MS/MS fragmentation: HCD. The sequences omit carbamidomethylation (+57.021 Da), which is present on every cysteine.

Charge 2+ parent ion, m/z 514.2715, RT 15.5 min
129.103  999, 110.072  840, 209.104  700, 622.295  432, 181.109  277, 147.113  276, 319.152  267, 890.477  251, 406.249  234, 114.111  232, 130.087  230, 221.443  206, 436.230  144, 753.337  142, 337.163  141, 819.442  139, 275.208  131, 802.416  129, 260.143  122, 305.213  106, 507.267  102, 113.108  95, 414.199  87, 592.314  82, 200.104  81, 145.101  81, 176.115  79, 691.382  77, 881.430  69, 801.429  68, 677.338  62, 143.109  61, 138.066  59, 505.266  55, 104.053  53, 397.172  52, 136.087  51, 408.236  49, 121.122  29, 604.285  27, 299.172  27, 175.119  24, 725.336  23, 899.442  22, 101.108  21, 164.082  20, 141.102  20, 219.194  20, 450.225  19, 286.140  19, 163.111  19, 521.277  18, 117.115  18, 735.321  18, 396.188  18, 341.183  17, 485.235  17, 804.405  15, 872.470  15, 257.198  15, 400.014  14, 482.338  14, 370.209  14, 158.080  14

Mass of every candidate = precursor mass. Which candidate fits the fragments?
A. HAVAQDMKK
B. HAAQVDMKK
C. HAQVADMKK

Option C, HAQVADMKK.

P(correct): 0.99
Peak identities:
147.113  y1
275.208  y2
406.249  y3
521.277  y4
592.314  y5
691.382  y6
819.442  y7
890.477  y8
209.104  b2
337.163  b3
436.230  b4
507.267  b5
622.295  b6
753.337  b7
881.430  b8
129.103  y1-H2O
130.087  y1-NH3
257.198  y2-H2O
801.429  y7-H2O
802.416  y7-NH3
872.470  y8-H2O
319.152  b3-H2O
604.285  b6-H2O
735.321  b7-H2O
181.109  a2
408.236  a4
725.336  a7
505.266  precursor-H2O++
200.104  AQ internal
260.143  MK internal
286.140  VAD internal
299.172  AQV internal
370.209  AQVA internal
414.199  QVAD internal
101.108  imm(K)
104.053  imm(M)
110.072  imm(H)